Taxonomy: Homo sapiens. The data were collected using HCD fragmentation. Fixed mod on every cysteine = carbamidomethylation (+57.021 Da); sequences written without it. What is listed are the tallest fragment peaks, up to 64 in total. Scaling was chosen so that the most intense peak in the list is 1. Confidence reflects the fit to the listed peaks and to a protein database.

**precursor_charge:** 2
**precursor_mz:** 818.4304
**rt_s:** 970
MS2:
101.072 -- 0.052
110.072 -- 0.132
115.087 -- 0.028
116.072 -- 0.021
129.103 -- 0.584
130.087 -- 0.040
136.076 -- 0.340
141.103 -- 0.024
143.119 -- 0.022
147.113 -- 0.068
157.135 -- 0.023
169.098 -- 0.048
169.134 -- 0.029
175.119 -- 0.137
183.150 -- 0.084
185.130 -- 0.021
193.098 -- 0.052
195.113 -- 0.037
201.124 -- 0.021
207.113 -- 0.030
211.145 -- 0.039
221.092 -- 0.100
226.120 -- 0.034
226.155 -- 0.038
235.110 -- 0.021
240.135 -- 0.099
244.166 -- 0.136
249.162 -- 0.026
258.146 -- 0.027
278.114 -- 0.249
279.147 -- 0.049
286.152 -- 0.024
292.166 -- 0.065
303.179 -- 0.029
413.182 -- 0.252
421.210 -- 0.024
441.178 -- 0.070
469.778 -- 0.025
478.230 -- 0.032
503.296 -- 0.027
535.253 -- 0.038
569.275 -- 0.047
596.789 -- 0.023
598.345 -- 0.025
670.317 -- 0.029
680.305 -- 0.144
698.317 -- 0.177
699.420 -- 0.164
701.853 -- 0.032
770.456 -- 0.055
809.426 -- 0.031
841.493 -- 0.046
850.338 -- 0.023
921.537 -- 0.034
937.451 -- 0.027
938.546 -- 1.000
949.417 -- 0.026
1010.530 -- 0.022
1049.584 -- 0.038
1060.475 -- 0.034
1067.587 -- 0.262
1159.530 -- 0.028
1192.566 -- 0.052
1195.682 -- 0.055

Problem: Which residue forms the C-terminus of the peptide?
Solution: The residue is arginine (R).

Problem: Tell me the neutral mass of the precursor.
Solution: Taking the proton mass 1.00728 off the m/z and then multiplying by 2 gives 1634.846 Da.

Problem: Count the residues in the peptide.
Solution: Its length is 15 residues.

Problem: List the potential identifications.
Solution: YGGYKEPAAPVSIQR
Confidence: 99%

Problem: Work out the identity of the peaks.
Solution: immonium Q (101.07), immonium Y (136.08), int(PA-CO) (141.10), int(PA) (169.10), y1 (175.12), a2 (193.10), int(SI) (201.12), b2 (221.09), int(PAA) (240.14), int(KE) (258.15), b3 (278.11), y2-NH3 (286.15), int(YK) (292.17), y2 (303.18), a4 (413.18), int(YKE) (421.21), b4 (441.18), y9++ (469.78), int(GYKE) (478.23), y4 (503.30), b5 (569.28), y11++ (598.35), b6-H2O (680.31), b6 (698.32), y6 (699.42), y7 (770.46), precursor-H2O++ (809.43), y8 (841.49), b9 (937.45), y9 (938.55), y10-H2O (1049.58), y10 (1067.59), y11 (1195.68)

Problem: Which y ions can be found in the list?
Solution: y1, y2, y4, y6, y7, y8, y9, y10 and y11.